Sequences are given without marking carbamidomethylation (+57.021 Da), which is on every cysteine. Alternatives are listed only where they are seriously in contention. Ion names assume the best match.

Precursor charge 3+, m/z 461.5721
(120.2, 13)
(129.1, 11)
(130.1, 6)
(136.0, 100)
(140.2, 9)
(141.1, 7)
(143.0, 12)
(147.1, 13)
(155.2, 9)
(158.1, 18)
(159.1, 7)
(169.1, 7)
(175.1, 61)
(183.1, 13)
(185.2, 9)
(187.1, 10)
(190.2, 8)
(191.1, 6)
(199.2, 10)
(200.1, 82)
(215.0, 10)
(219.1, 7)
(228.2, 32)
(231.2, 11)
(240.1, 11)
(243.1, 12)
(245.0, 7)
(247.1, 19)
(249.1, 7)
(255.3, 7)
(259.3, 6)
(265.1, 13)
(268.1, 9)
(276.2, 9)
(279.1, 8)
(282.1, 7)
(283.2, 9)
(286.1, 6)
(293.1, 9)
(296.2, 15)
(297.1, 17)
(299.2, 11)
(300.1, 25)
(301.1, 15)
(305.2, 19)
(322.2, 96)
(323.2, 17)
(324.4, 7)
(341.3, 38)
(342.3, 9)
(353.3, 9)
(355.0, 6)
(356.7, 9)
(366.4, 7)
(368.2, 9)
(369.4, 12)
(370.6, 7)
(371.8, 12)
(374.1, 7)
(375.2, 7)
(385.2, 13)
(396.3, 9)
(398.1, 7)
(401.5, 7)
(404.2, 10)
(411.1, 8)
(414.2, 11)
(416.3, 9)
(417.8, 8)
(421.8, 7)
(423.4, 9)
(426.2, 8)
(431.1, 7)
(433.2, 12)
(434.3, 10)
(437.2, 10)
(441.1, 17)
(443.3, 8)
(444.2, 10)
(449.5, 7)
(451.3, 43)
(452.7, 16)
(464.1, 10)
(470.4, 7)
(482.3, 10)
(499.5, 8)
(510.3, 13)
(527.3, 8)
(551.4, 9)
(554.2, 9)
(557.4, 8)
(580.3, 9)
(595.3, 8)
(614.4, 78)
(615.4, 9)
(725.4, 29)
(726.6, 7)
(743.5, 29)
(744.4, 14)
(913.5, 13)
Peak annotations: y1 +R = 175.1; y2 +F = 322.2; y3 +E = 451.3; y4 +Y = 614.4; y5 +E = 743.5; y7 +GL = 913.5; b2 +NL = 228.2; b3 +I = 341.3; b4 +E = 470.4; b5 +G = 527.3; b7^2 +LE = 385.2; y1-17 = 158.1; y2-17 = 305.2; b5-18^2 = 255.3; a2 = 200.1; imm(F) = 120.2; imm(Y) = 136.0; y4 isotope = 615.4; y5 isotope = 744.4
Call: NLIEGLEYEFR (very strong, 99%)
PTMs: none
Calculated monoisotopic mass: 1381.6878 Da
Error: +4.8 ppm
Intensity explained: 46%
Cleavages seen: 9 of 10
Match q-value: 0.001
Species: Homo sapiens
Residues the ladder does not order: N1-L2

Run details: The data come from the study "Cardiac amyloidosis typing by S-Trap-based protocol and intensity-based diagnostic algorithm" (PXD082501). Organism(s): Homo sapiens. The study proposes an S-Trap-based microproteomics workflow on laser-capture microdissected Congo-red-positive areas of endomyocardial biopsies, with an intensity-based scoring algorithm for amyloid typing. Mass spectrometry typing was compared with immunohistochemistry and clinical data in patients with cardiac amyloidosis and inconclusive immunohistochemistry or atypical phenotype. Sample conditions: material: endomyocardial biopsy, amyloid-rich microdissected area; clinical group: cardiac amyloidosis; extract: S-Trap tryptic digest. Digestion enzyme: trypsin. Instrument = Orbitrap Fusion; fragmentation = HCD. Fragment tolerance: 0.5 m/z.